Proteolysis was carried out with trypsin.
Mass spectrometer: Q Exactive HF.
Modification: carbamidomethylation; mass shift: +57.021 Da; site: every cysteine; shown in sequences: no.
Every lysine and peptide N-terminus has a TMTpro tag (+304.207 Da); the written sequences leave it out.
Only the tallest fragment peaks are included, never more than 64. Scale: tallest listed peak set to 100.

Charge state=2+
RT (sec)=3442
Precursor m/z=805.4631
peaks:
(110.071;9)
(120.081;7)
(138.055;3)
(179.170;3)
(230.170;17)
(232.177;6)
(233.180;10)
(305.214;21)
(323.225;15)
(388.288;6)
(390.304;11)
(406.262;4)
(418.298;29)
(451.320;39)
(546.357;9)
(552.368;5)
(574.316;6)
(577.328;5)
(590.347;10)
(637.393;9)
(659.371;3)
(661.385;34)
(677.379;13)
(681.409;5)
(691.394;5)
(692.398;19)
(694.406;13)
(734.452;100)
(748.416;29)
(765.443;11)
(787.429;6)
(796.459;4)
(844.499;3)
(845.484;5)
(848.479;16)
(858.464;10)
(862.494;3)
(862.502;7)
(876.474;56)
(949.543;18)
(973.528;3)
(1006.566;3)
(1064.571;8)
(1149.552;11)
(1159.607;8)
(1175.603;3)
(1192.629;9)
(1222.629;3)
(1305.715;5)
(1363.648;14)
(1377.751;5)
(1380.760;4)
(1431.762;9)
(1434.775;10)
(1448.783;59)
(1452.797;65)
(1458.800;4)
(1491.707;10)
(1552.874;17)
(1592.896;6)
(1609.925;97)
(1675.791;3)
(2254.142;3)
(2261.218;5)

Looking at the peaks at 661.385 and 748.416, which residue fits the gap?
The spacing comes out at 87.031. That corresponds to serine (S), residue mass 87.032.

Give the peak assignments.
- y1, 451.320
- y3, 734.452
- y5, 949.543
- y6, 1064.571
- y7, 1192.629
- b1, 418.298
- b2, 546.357
- b3, 661.385
- b4, 748.416
- b5, 876.474
- b6, 973.528
- b7, 1159.607
- y4-H2O, 844.499
- y4-NH3, 845.484
- y7-NH3, 1175.603
- b5-H2O, 858.464
- a1, 390.304
- a5, 848.479
- parent-H2O 2+, 796.459
- parent, 1609.925
- intact tag, 305.214

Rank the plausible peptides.
LQDSQPWK
Certainty: 99%
Not ruled out: none found

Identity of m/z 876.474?
The m/z 876.474 peak is b5, meaning the first 5 residues (LQDSQ), charge 1+.